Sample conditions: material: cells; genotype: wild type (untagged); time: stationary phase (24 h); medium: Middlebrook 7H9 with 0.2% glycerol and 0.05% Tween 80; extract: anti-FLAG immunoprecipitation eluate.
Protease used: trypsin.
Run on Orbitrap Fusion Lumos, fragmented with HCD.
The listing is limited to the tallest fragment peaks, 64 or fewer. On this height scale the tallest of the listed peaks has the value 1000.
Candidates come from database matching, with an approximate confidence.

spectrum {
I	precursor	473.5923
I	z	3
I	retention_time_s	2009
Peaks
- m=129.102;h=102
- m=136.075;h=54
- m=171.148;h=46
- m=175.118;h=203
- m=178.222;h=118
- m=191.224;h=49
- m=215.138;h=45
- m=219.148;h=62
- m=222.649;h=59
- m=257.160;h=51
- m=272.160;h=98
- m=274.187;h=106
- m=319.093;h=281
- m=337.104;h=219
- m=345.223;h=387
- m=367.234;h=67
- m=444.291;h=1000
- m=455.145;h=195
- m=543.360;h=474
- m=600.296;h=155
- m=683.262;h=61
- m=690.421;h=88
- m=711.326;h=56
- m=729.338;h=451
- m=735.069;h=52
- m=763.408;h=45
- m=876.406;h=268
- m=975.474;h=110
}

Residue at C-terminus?
R, that is, arginine.

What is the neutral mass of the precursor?
It comes to 1417.755 Da, via (m/z − 1.00728) × 3.

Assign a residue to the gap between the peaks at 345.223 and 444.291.
The difference is 99.068, which corresponds to valine (V), residue mass 99.068.

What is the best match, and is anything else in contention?
KVADADEFVVAVR
Reliability: secure

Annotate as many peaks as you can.
175.118 (y1+); 274.187 (y2+); 345.223 (y3+); 444.291 (y4+); 222.649 (y4++); 543.360 (y5+); 690.421 (y6+); 600.296 (b6+); 729.338 (b7+); 876.406 (b8+); 975.474 (b9+); 257.160 (y2-NH3+); 711.326 (b7-H2O+)

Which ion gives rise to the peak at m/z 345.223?
The peak at m/z 345.223 is y3+: the last 3 residues (AVR), charge 1+.

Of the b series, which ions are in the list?
b6, b7, b8 and b9.

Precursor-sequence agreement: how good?
A theoretical m/z of 473.5928 puts the error at -1.0 ppm.